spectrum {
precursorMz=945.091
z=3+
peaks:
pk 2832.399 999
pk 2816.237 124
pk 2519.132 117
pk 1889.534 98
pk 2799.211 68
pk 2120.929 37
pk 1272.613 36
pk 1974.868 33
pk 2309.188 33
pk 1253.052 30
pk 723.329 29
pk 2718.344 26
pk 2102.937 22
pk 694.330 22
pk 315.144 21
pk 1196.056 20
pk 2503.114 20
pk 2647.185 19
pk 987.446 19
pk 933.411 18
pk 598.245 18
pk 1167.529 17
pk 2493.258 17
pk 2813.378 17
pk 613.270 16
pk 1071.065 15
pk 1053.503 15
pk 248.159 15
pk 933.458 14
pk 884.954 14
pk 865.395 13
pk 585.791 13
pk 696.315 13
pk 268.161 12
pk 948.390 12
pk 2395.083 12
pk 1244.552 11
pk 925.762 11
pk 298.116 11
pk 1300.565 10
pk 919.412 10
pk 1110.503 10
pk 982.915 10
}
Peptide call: WQQGNVFSC(+57.02)SVM(+15.99)H(+15.99)EALHNHYTQK [outside chance] or WQQGNVFSC(+57.02)SVM(+15.99)HEALHNH(+15.99)YTQK [outside chance] or WQQGNVFSC(+57.02)SVM(+15.99)HEALH(+15.99)NHYTQK [outside chance] or WQQGNVFSC(+57.02)SVMHEALH(+15.99)NH(+15.99)YTQK [outside chance]
Same sequence; the site is what is uncertain.
Fragment annotation (top candidate):
- 2519.132: y21
- 2120.929: y17
- 2102.937: y17-H2O
- 315.144: b2
- 1196.056: y20^2
- 2647.185: y22
- 987.446: y16^2
- 1167.529: y19^2
- 696.315: b6-NH3
- 298.116: b2-NH3
- 1110.503: y18^2

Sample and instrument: Organism: Homo sapiens. Proteins were digested with trypsin. Acquisition was done on timsTOF Pro. Fragment m/z values are singly charged equivalents where a charge could be assigned, and as recorded otherwise.